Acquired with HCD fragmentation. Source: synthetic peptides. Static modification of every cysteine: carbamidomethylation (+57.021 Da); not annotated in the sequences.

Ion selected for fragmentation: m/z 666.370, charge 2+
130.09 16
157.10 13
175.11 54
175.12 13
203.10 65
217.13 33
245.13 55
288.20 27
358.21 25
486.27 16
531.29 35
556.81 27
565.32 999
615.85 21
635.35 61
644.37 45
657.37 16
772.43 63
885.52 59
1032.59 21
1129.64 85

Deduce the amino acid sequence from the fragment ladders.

The precursor ion (m/z 666.370, charge 2+) has a neutral mass of 1330.725 Da.

y series, C-terminal residue first, counted from water plus a proton (19.018):
y1 175.12: +156.10 = R
y2 288.20: +113.08 = L/I
y4 531.29: +243.09 = possibly D + Q, or E + N, or G + W (order not shown)
y5 644.37: +113.08 = L/I
y6 772.43: +128.06 = Q
y7 885.52: +113.09 = L/I
y8 1032.59: +147.07 = F
y9 1129.64: +97.05 = P
Going from the last y ion to the whole peptide (MH+): 202.09 = possibly A + M, or T + T (order not shown)

From these steps alone: [gap 202.09]PFLQL[gap 243.09]LR. Read L as L or I.

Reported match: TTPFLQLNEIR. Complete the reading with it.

The gap of 202.09 is TT, calculated 202.095.
The gap of 243.09 is NE, calculated 243.086.
Total: 1330.725 Da calculated, 1330.725 Da from the precursor.

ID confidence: almost certain
Peak assignments:
  175.12 y1 +R
  288.20 y2 +I
  531.29 y4 +NE
  644.37 y5 +L
  772.43 y6 +Q
  885.52 y7 +L
  1032.59 y8 +F
  1129.64 y9 +P
  565.32 y9^2
  615.85 y10^2 +T
  203.10 b2 +TT
  556.81 y9-NH3^2
  175.11 a2
  657.37 precursor-H2O^2
  217.13 internal PF-CO
  245.13 internal PF
  358.21 internal PFL
  486.27 internal PFLQ